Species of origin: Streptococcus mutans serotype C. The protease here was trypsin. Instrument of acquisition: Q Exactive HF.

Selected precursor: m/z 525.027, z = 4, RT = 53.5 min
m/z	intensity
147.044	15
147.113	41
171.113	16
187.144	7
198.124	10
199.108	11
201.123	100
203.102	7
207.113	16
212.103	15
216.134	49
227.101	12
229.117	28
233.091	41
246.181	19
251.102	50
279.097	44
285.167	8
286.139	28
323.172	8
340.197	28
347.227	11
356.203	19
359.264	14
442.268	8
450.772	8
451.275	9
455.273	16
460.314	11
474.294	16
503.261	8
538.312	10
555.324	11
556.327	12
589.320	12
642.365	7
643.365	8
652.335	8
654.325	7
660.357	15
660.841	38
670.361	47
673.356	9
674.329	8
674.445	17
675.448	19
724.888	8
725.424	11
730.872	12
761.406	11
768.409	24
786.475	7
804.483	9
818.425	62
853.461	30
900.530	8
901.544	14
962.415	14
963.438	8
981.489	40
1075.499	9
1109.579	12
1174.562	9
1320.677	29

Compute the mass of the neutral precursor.
A neutral mass of 2096.079 Da follows from (m/z − 1.00728) × 4.

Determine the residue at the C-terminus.
The residue is lysine (K).

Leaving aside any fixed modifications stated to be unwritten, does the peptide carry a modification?
No, none.

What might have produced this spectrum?
YDLGISKPNKYGTADDLVK
Assignment confidence: 99%

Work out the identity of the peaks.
{"147.113": "y1", "246.181": "y2", "359.264": "y3", "474.294": "y4", "589.320": "y5", "660.357": "y6", "761.406": "y7", "818.425": "y8", "981.489": "y9", "1109.579": "y10", "1320.677": "y12", "660.841": "y12²⁺", "724.888": "y13²⁺", "768.409": "y14²⁺", "853.461": "y16²⁺", "279.097": "b2", "652.335": "y12-NH3²⁺", "251.102": "a2", "286.139": "DLG internal", "340.197": "KPN internal", "503.261": "PNKY internal"}
Likely co-fragmented peptide: RQAVTNPETILSIK (3+, m/z 523.97): b2 285.167, y3 347.227, b3 356.203, b4 455.273, y4 460.314, b6 670.361, y6 674.445